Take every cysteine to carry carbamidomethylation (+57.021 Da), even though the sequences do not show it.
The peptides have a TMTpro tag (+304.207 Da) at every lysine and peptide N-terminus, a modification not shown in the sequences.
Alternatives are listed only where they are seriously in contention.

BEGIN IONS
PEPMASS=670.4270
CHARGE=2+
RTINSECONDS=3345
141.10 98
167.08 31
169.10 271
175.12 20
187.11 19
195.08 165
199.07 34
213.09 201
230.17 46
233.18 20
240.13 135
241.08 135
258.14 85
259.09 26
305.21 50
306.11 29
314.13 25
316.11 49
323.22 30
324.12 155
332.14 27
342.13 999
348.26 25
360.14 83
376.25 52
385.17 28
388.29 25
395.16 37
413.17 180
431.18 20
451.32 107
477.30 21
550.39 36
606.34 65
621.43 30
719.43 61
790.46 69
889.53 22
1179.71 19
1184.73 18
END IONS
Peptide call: ATELAVK
Conf.: 90%
Competing matches: none in contention
Modified residues: only the fixed ones | Formula: C48[13C]14H108N10[15N]4O17 | Share of listed intensity explained: 15% | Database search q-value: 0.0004 | From protein: NF-kappa-B-repressing factor (Nkrf, Q8BY02) | Residues: 266-272 | Precursor neutral mass: 1338.839 Da
Peak assignments: [(451.32, "y1 +K"), (550.39, "y2 +V"), (621.43, "y3 +A"), (376.25, "b1 +A"), (477.30, "b2 +T"), (606.34, "b3 +E"), (719.43, "b4 +L"), (790.46, "b5 +A"), (889.53, "b6 +V"), (348.26, "a1"), (305.21, "cleaved tag")]

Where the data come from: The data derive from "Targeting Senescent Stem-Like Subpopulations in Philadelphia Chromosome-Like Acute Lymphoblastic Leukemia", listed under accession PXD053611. Sample species: Mus musculus. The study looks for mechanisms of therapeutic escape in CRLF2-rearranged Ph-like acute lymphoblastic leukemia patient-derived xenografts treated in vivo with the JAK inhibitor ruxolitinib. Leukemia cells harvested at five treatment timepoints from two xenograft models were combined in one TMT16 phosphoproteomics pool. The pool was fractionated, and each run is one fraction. Conditions of this sample: run type: fraction series; material: leukemia cells from xenograft; health: CRLF2-rearranged Ph-like B-cell acute lymphoblastic leukemia; treatment: ruxolitinib in vivo; extract: TiO2 phosphopeptide enrichment; mixed channels: ruxolitinib 0, 3, 7, 28, 56 days in two xenograft models; fraction: 16. Protease: trypsin. Spectra from Q Exactive HF, fragmentation method HCD.